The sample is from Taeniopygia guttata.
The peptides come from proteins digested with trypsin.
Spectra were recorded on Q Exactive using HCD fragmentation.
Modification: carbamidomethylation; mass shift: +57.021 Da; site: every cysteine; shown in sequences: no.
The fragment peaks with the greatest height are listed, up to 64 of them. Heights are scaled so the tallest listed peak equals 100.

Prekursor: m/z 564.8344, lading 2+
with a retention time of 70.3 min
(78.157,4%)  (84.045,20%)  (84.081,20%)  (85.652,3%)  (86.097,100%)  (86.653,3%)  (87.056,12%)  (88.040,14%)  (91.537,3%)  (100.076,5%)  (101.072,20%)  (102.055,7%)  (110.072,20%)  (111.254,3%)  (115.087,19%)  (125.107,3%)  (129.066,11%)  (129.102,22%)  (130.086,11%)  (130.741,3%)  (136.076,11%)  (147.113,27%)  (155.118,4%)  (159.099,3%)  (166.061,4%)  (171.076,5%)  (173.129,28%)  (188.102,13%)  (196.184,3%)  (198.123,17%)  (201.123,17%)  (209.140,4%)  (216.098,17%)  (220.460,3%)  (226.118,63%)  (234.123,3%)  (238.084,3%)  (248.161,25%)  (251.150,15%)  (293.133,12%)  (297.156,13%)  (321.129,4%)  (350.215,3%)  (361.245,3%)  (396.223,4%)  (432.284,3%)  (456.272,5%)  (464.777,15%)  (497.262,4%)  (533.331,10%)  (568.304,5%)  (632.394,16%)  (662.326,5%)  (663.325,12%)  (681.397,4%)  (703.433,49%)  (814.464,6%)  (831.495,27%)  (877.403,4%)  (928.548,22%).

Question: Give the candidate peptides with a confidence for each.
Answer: LSPQAVTAITK
Match confidence: 99%

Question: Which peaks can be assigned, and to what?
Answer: 84.045 [Q-NH3 immonium] | 84.081 [K-NH3 immonium] | 86.097 [L/I immonium] | 101.072 [Q immonium] | 129.102 [y1-H2O] | 130.086 [y1-NH3] | 147.113 [y1] | 173.129 [a2] | 198.123 [internal PQ-CO] | 201.123 [b2] | 226.118 [internal PQ] | 248.161 [y2] | 297.156 [internal PQA] | 361.245 [y3] | 396.223 [internal PQAV] | 432.284 [y4] | 456.272 [y9-NH3++] | 464.777 [y9++] | 533.331 [y5] | 632.394 [y6] | 703.433 [y7] | 814.464 [y8-NH3] | 831.495 [y8] | 928.548 [y9]

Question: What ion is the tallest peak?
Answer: The peak at m/z 86.097 is assigned to L/I immonium, which represents the immonium ion of leucine or isoleucine.

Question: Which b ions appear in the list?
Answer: b2.